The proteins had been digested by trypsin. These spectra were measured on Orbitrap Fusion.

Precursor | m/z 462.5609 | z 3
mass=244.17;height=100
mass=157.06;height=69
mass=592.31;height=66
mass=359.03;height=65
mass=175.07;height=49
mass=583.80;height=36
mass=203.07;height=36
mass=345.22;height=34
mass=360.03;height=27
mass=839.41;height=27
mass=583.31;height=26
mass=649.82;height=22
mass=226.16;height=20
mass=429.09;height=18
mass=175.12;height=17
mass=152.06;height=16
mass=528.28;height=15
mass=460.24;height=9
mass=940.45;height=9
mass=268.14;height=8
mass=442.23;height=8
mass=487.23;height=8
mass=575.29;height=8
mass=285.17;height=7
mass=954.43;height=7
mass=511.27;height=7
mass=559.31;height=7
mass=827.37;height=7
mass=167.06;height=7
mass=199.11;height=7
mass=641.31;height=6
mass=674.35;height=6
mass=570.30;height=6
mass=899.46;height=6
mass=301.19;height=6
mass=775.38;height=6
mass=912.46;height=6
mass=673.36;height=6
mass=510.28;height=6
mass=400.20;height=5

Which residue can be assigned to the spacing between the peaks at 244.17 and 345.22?
The difference is 101.05, which corresponds to threonine (T), residue mass 101.05.

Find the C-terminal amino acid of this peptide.
Lysine, K.

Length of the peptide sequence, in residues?
12 residues.

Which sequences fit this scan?
SDQRPENVDTPK, near certain, 99%

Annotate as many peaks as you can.
175.07 is a2 | 199.11 is internal TP | 203.07 is b2 | 226.16 is y2-H2O | 244.17 is y2 | 285.17 is internal QR | 345.22 is y3 | 400.20 is internal DQR | 442.23 is y4-H2O | 460.24 is y4 | 487.23 is b4 | 511.27 is internal QRPE | 528.28 is y9²⁺ | 559.31 is y5 | 583.31 is y10-H2O²⁺ | 583.80 is y10-NH3²⁺ | 592.31 is y10²⁺ | 641.31 is y11-NH3²⁺ | 649.82 is y11²⁺ | 673.36 is y6 | 827.37 is b7 | 899.46 is y8

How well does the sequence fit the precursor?
Error in ppm: +1.9 (calculated m/z 462.5600).

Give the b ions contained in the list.
b2, b4 and b7.

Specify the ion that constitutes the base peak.
The ion observed at m/z 244.17 is y2. It represents the last 2 residues (PK), charge 1+.